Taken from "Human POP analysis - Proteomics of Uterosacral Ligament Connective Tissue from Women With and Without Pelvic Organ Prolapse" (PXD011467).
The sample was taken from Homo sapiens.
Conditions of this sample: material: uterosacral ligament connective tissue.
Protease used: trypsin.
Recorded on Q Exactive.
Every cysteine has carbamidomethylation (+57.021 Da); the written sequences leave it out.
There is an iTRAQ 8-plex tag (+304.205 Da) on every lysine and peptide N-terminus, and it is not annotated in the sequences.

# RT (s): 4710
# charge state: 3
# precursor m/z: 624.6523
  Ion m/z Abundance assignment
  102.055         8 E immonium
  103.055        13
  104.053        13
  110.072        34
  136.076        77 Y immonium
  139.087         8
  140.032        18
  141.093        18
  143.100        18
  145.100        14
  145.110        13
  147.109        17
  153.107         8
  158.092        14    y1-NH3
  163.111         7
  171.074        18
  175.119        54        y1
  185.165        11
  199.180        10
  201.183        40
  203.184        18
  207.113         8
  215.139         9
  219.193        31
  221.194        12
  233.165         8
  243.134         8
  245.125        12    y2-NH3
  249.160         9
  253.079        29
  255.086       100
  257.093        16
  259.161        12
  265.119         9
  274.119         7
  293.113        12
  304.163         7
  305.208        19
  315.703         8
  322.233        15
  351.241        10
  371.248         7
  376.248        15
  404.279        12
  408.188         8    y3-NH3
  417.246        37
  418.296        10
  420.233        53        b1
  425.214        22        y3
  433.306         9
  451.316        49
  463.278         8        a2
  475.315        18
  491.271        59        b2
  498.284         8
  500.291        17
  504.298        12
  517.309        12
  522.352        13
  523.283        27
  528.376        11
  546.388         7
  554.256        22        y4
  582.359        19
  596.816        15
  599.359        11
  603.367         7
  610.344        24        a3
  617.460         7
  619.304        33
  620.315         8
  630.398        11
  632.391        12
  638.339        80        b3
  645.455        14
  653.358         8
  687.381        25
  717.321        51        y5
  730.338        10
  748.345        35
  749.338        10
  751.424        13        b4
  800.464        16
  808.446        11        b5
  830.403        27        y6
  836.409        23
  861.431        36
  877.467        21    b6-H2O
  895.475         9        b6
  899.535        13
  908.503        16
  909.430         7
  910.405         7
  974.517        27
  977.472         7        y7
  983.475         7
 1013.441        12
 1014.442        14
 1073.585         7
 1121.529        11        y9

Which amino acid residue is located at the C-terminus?
That is arginine (R).

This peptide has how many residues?
13 amino acid residues.

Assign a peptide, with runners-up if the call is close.
DAFLGSFLYEYSR
How sure: firm

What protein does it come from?
Albumin (ALB, P02769, Bos taurus), residues 347 to 359.

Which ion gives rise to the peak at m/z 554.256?
mz=554.256; ion=y4; description=the last 4 residues (EYSR), charge 1+

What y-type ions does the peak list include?
y1, y3, y4, y5, y6, y7 and y9.